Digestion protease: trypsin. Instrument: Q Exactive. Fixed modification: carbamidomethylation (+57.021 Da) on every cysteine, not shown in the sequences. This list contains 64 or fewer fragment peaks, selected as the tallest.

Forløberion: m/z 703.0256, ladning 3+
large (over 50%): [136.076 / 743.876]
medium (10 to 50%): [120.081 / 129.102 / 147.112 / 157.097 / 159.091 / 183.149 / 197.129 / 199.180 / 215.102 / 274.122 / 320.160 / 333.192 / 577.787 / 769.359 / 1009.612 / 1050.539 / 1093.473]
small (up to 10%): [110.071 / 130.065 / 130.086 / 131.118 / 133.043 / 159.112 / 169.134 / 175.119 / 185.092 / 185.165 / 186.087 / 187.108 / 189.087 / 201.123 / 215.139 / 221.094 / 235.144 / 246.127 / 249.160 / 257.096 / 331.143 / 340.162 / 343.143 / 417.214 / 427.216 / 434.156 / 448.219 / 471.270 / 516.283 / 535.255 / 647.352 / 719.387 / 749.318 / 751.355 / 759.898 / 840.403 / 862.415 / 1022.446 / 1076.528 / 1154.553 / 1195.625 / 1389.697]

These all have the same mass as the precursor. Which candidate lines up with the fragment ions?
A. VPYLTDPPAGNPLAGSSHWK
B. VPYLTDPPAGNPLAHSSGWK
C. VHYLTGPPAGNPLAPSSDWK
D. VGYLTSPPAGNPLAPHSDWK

Option D, VGYLTSPPAGNPLAPHSDWK. Matched ions (b and y): 3 for A, 3 for B, 4 for C and 11 for D.

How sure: 99%
Identified fragments: 110.071 is H immonium, 129.102 is a2, 130.086 is y1-NH3, 136.076 is Y immonium, 147.112 is y1, 157.097 is b2, 159.091 is W immonium, 185.092 is int(SP), 189.087 is int(TS), 197.129 is int(LT-H2O), 215.139 is int(LT), 221.094 is int(GY), 320.160 is b3, 333.192 is y2, 340.162 is int(PAGN), 448.219 is y3, 516.283 is b5-H2O, 535.255 is y4, 743.876 is y14++, 751.355 is y6-H2O, 769.359 is y6, 840.403 is y7, 1050.539 is y9, 1389.697 is y13